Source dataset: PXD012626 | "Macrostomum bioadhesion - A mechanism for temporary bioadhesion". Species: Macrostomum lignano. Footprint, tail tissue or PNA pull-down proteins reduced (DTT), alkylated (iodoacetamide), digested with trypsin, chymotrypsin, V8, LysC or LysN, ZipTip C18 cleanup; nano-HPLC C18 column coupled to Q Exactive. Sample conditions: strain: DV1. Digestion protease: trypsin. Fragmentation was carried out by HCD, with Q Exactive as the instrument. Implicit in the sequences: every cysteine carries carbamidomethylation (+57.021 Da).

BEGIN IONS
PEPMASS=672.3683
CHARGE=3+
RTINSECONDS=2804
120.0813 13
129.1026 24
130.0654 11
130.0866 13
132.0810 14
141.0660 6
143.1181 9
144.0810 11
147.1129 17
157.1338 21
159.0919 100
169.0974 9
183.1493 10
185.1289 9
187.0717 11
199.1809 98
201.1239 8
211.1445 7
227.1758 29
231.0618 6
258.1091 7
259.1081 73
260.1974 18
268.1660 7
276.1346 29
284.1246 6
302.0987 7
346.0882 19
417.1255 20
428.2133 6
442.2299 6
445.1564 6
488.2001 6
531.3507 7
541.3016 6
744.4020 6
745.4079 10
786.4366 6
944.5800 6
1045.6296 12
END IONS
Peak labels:
147.1129 → y1
260.1974 → y2
531.3507 → y5
944.5800 → y9
1045.6296 → y10
227.1758 → b2
129.1026 → y1-H2O
130.0866 → y1-NH3
199.1809 → a2
302.0987 → int. ADD
346.0882 → int. DDD
417.1255 → int. ADDD
445.1564 → int. DDDV
Assignment: ILADDDVEVTGDKISAILK - good
Molecular formula: C88H151N21O32
Order not fixed by the main ion series: A3-V9, G11-I14, S15-I17